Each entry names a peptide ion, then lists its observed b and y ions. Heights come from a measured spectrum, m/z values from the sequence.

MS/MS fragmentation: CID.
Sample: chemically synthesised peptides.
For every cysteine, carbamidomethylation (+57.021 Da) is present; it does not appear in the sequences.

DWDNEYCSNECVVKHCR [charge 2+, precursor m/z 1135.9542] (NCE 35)
335.150	3	y(2)
472.209	24	y(3)
600.303	24	y(4)
601.282	6	y(9)^2+
644.798	1	y(10)^2+
660.226	5	b(5)
699.372	15	y(5)
724.813	3	y(11)^2+
798.440	8	y(6)
806.345	15	y(12)^2+
823.289	3	b(6)
870.866	5	y(13)^2+
927.888	65	y(14)^2+
958.471	19	y(7)
968.883	2	b(15)^2+
983.320	2	b(7)
985.401	14	y(15)^2+
1048.898	2	b(16)^2+
1070.352	13	b(8)
1078.441	100	y(16)^2+
1087.514	9	y(8)
1184.395	2	b(9)
1201.557	8	y(9)
1288.589	16	y(10)
1313.438	3	b(10)
1448.619	16	y(11)
1572.537	2	b(12)
1611.682	7	y(12)
1671.605	2	b(13)

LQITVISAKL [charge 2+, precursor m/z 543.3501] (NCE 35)
242.150	44	b(2)
260.197	7	y(2)
315.713	2	y(6)^2+
331.234	7	y(3)
355.234	14	b(3)
366.237	1	y(7)^2+
418.266	16	y(4)
422.779	3	y(8)^2+
456.282	8	b(4)
477.803	16	b(9)^2+
486.808	20	y(9)^2+
531.350	35	y(5)
555.350	11	b(5)
630.419	12	y(6)
668.434	25	b(6)
731.466	45	y(7)
755.466	6	b(7)
826.503	15	b(8)
844.550	100	y(8)
954.598	5	b(9)
972.609	3	y(9)

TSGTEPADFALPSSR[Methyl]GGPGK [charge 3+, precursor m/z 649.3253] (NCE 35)
189.087	2	b(2)
347.156	2	b(4)
428.735	3	y(9)^2+
476.199	6	b(5)
485.277	1	y(10)^2+
520.796	1	y(11)^2+
585.347	1	y(6)
594.330	4	y(12)^2+
687.362	1	y(14)^2+
735.889	100	y(15)^2+
800.410	27	y(16)^2+
850.934	14	y(17)^2+
856.464	3	y(9)
879.444	98	y(18)^2+
922.961	6	y(19)^2+

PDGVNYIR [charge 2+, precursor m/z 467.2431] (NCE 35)
175.119	13	y(1)
213.087	35	b(2)
270.108	16	b(3)
283.158	2	y(4)^2+
288.203	14	y(2)
361.203	1	y(6)^2+
369.177	22	b(4)
418.717	15	y(7)^2+
451.266	39	y(3)
483.220	7	b(5)
565.309	100	y(4)
646.283	7	b(6)
664.378	10	y(5)
721.399	88	y(6)
759.367	5	b(7)
836.426	43	y(7)

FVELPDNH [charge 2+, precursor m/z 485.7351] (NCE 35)
156.077	1	y(1)
241.603	2	y(4)^2+
247.144	51	b(2)
270.120	15	y(2)
362.667	2	y(6)^2+
376.187	30	b(3)
385.147	3	y(3)
412.201	3	y(7)^2+
595.283	28	y(5)
701.350	2	b(6)
724.326	100	y(6)
823.394	1	y(7)

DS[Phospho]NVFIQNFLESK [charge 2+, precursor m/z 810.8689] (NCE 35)
234.145	4	y(2)
283.033	2	b(2)
363.187	15	y(3)
397.076	2	b(3)
476.271	19	y(4)
496.144	15	b(4)
563.301	3	y(9)^2+
612.835	1	y(10)^2+
623.340	19	y(5)
643.212	9	b(5)
669.856	1	y(11)^2+
737.383	57	y(6)
753.355	60	y(12)^2+
756.296	4	b(6)
865.441	90	y(7)
884.355	4	b(7)
978.525	50	y(8)
998.398	5	b(8)
1125.594	100	y(9)
1145.466	3	b(9)
1224.662	5	y(10)
1258.550	6	b(10)
1338.705	1	y(11)
1387.593	10	b(11)
1474.625	5	b(12)

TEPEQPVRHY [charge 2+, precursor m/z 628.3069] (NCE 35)
231.098	2	b(2)
319.140	2	y(2)
400.214	3	y(6)^2+
457.193	2	b(4)
475.241	3	y(3)
513.262	100	y(8)^2+
585.251	3	b(5)
671.362	8	y(5)
799.421	2	y(6)
937.474	1	b(8)
1025.516	2	y(8)

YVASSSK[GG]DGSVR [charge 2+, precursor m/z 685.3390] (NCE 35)
263.139	19	b(2)
274.187	4	y(2)
334.176	12	b(3)
361.219	2	y(3)
388.206	1	y(6)^2+
418.241	26	y(4)
419.209	4	b(7)^2+
421.208	6	b(4)
431.723	3	y(7)^2+
475.239	6	y(8)^2+
508.240	2	b(5)
518.755	15	y(9)^2+
533.268	29	y(5)
554.273	100	y(10)^2+
595.272	3	b(6)
603.807	11	y(11)^2+
775.406	15	y(6)
837.410	8	b(7)
862.438	27	y(7)
949.470	24	y(8)
952.437	14	b(8)
1009.458	2	b(9)
1036.502	33	y(9)
1096.491	3	b(10)
1107.539	36	y(10)
1195.559	6	b(11)

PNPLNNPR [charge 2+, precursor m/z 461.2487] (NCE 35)
212.103	35	b(2)
272.172	5	y(2)
355.701	16	y(6)^2+
386.215	3	y(3)
412.722	8	y(7)^2+
422.240	2	b(4)
500.258	8	y(4)
613.342	5	y(5)
650.326	1	b(6)
710.394	100	y(6)
824.437	2	y(7)

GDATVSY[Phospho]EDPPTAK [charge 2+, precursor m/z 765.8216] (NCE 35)
244.093	1	b(3)
345.140	6	b(4)
379.190	1	y(7)^2+
416.250	5	y(4)
444.209	12	b(5)
513.303	100	y(5)
531.241	3	b(6)
544.221	3	y(9)^2+
593.755	5	y(10)^2+
628.330	6	y(6)
644.279	11	y(11)^2+
679.797	7	y(12)^2+
737.311	2	y(13)^2+
757.373	21	y(7)
774.271	1	b(7)
903.313	5	b(8)
1000.402	29	y(8)
1018.340	77	b(9)
1087.434	94	y(9)
1115.393	1	b(10)
1186.503	20	y(10)
1313.493	3	b(12)
1384.530	5	b(13)

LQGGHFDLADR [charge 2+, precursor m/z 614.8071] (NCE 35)
175.119	2	y(1)
242.150	12	b(2)
290.146	3	y(2)
299.171	4	b(3)
361.183	7	y(3)
434.719	1	b(8)^2+
437.214	13	y(7)^2+
465.725	7	y(8)^2+
474.267	35	y(4)
493.252	17	b(5)
494.236	72	y(9)^2+
527.751	2	b(10)^2+
558.265	12	y(10)^2+
589.294	26	y(5)
640.320	11	b(6)
736.362	40	y(6)
755.347	25	b(7)
868.431	5	b(8)
873.421	15	y(7)
930.443	11	y(8)
939.468	5	b(9)
987.464	100	y(9)
1054.495	19	b(10)

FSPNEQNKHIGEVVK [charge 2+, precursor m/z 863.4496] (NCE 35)
345.250	3	y(3)
474.292	1	y(4)
531.314	12	y(5)
575.246	2	b(5)
598.296	1	b(10)^2+
640.852	3	y(11)^2+
644.398	9	y(6)
691.328	6	b(12)^2+
697.873	3	y(12)^2+
703.305	2	b(6)
740.863	18	b(13)^2+
746.399	100	y(13)^2+
781.457	29	y(7)
790.397	26	b(14)^2+
817.348	3	b(7)
909.552	5	y(8)
945.442	4	b(8)
1023.595	7	y(9)
1082.501	1	b(9)
1151.653	6	y(10)
1195.585	10	b(10)
1252.607	1	b(11)
1280.696	3	y(11)
1381.650	5	b(12)
1394.739	2	y(12)
1480.718	3	b(13)
1491.791	2	y(13)
1579.786	1	b(14)